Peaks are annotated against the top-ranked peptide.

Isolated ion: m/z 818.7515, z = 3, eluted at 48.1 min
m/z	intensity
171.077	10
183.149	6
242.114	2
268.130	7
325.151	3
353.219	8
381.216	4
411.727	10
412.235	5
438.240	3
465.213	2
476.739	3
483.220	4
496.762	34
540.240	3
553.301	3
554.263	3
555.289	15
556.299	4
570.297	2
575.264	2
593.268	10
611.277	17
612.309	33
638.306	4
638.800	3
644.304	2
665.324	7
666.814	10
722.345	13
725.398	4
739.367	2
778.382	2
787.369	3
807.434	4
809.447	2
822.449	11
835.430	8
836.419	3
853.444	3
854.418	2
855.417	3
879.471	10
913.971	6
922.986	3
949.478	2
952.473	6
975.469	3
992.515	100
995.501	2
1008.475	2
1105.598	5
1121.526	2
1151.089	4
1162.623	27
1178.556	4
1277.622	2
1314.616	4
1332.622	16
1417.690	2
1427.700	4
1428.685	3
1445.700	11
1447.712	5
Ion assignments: y10+ at 992.515 | y10++ at 496.762 | y6+ at 612.309 | y12+ at 1162.623 | b8+ at 611.277 | b16-NH3+ at 1332.622 | y5+ at 555.289 | y8+ at 822.449 | b17-NH3+ at 1445.700 | int. P(ox)G at 171.077 | y9+ at 879.471 | b8-H2O+ at 593.268 | b16-NH3++ at 666.814 | y8++ at 411.727 | b3+ at 268.130 | y19-NH3++ at 913.971 | y11+ at 1105.598 | b6+ at 483.220 | y7+ at 725.398 | b15-NH3++ at 638.306 | int. LP(ox)GP at 381.216 | b7+ at 540.240 | b4+ at 325.151 | y11++ at 553.301 | b12+ at 1008.475 | b6-H2O+ at 465.213
Best hit: GPP(ox)GSAGAPGKDGLNGLP(ox)GPIGPP(ox)GP(ox)R
How sure: less likely, 20%
Not ruled out: GPP(ox)GSAGAPGKDGLNGLP(ox)GPIGP(ox)P(ox)GPR, less likely, 20%; GP(ox)PGSAGAPGKDGLNGLP(ox)GPIGP(ox)P(ox)GPR, less likely, 15%; GP(ox)PGSAGAPGKDGLNGLP(ox)GPIGPP(ox)GP(ox)R, less likely, 15%
Localization is not certain.
Neutral mass: 2453.233 Da

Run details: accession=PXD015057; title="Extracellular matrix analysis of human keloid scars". The material is from Homo sapiens. Digested with trypsin. Instrument | Q Exactive.